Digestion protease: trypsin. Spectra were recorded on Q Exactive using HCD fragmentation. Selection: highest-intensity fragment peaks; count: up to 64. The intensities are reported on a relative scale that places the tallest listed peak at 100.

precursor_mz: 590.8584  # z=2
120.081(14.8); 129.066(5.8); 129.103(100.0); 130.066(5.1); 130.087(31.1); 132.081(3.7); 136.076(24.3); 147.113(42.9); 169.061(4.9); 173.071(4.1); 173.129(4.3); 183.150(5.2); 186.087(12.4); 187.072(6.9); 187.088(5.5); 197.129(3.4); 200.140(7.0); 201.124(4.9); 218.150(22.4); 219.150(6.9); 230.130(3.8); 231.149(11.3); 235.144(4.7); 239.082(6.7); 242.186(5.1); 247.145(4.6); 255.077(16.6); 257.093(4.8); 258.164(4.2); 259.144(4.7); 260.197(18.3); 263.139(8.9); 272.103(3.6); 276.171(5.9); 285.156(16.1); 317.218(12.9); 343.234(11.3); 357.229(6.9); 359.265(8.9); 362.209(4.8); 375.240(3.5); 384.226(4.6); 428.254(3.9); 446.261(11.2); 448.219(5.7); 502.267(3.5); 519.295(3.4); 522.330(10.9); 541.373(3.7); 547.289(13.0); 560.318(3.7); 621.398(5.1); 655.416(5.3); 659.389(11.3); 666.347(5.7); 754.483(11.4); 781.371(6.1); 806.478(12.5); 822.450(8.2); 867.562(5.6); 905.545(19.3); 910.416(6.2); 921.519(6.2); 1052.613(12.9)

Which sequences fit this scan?
- KFVGQVYVLK | 99%

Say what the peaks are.
  147.113 y(1)
  260.197 y(2)
  359.265 y(3)
  522.330 y(4)
  621.398 y(5)
  806.478 y(7)
  905.545 y(8)
  1052.613 y(9)
  276.171 b(2)
  375.240 b(3)
  560.318 b(5)
  659.389 b(6)
  822.450 b(7)
  921.519 b(8)
  129.103 y(1)-H2O
  130.087 y(1)-NH3
  242.186 y(2)-H2O
  259.144 b(2)-NH3
  357.229 b(3)-H2O
  285.156 int. VGQ
  362.209 int. VYV
  384.226 int. VGQV
  448.219 int. GQVY
  120.081 imm F
  136.076 imm Y